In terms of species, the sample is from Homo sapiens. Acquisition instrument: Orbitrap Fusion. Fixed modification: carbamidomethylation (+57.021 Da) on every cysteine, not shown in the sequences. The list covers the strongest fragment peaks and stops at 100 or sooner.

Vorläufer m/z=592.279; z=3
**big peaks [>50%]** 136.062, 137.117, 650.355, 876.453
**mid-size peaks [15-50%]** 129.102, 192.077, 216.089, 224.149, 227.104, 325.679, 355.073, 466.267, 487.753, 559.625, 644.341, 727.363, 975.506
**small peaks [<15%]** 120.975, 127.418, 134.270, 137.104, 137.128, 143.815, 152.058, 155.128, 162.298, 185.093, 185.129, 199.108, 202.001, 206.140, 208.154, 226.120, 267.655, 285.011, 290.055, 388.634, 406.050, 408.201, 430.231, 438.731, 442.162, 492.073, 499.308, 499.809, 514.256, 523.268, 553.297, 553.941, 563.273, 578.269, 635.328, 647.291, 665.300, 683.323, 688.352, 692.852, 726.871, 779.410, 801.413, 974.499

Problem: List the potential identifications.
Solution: SK(+8)S(ph)DGEAK(+8)PEPSPSPR(+10)
Probability correct: 90%
Close rivals: S(ph)K(+8)SDGEAK(+8)PEPSPSPR(+10) 5%
The peaks do not settle the modification site.

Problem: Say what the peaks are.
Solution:
- 185.129: y(1) +R(+10)
- 466.267: y(4) +PSP
- 553.297: y(5) +S
- 650.355: y(6) +P
- 325.679: y(6)++
- 779.410: y(7) +E
- 876.453: y(8) +P
- 438.731: y(8)++
- 635.328: y(12)++
- 692.852: y(13)++ +D
- 563.273: y(15)+++ +K(+8)S(ph)
- 224.149: b(2) +SK(+8)
- 727.363: y(14)-H3PO4++
- 206.140: b(2)-H2O
- 408.201: b(4)-H3PO4
- 665.300: b(7)-H3PO4
- 801.413: b(8)-H3PO4
- 514.256: b(10)-H3PO4++
- 559.625: precursor-H3PO4+++
- 185.093: internal-PS
- 199.108: internal-PE-CO
- 208.154: internal-AK(+8)
- 227.104: internal-PE